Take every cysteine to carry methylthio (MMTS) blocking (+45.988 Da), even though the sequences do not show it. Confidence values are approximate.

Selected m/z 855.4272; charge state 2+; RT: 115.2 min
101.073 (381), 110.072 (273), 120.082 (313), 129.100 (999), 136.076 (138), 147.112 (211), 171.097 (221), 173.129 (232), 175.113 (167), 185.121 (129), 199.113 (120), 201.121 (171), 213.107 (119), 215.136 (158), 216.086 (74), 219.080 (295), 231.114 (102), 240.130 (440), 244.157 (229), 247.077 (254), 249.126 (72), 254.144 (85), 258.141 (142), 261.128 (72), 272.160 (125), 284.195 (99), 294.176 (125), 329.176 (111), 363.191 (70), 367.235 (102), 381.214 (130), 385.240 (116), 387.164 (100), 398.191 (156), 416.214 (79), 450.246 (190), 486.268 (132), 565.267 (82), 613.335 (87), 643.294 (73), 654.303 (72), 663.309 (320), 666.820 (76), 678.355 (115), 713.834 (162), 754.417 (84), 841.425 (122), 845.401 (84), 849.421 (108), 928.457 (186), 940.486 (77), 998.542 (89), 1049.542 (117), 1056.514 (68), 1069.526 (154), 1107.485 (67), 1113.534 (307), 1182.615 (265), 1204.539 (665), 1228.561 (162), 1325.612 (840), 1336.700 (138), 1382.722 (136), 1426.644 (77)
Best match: LGITPDGQSYLDQFR, confident, 99%
Modified residues: none | Elemental formula: C76H116N20O25 | Monoisotopic mass: 1708.8420 Da | Explained intensity: 31% | Bond coverage: 10 of 14 | Precursor neutral mass: 1708.840 Da
Annotation:
1325.612,y11
663.309,y11++
120.082,imm(F)
1113.534,y9
450.246,y3
928.457,y7
713.834,y12++
1228.561,y10
136.076,imm(Y)
272.160,internal-GIT
841.425,y6
385.240,b4
678.355,y5
367.235,b4-H2O
284.195,b3
565.267,y4
1426.644,y12
654.303,y11-H2O++
1056.514,y8

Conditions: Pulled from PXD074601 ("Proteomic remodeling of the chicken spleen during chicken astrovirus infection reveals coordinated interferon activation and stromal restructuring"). Source organism: Gallus gallus. Proteolysis: trypsin. Measured on Q Exactive.